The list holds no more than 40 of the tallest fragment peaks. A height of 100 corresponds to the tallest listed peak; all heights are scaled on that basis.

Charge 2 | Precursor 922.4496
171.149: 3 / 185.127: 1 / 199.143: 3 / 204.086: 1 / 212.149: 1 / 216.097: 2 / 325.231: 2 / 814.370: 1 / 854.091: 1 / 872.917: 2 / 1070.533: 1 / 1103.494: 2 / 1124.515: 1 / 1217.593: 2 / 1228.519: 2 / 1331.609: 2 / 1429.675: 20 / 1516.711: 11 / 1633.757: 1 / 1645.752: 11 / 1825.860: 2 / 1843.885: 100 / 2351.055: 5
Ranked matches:
1) VVESPDFSK[Label:13C(6)15N(2)]DEDYLGK[Label:13C(6)15N(2)] - 0.99
PTMs: a heavy SILAC label on K9 and a heavy SILAC label on K16
Molecular formula: C69[13C]12H122N14[15N]4O30
Matched intensity: 88%
Backbone bonds with an ion: 8 of 15
Source protein: SEC23-interacting protein (SEC23IP, Q9Y6Y8)
Protein positions: 923-938
Taxon: Homo sapiens
Precursor neutral mass: 1842.885 Da
Order taken from the database: P5-D6, S8-Y13, G15-K16
Annotation: 171.15 a2; 199.14 b2; 212.15 y2; 325.23 y3; 814.37 y14-H2O 2+; 872.92 y15 2+; 1070.53 y9; 1217.59 y10; 1429.68 y12; 1516.71 y13; 1645.75 y14; 1843.89 parent

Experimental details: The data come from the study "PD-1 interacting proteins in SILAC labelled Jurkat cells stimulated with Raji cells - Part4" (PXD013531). The material is from Homo sapiens. The sample: strain: Jurkat T cells with heavy-labelled Raji B cells; material: PD-1-OST affinity-purified complexes from cell lysate; extract: Strep-Tactin affinity purification. Proteolysis was carried out with trypsin. MS/MS acquired on Orbitrap Fusion Lumos. Note that fragments of known charge are reported as if singly charged.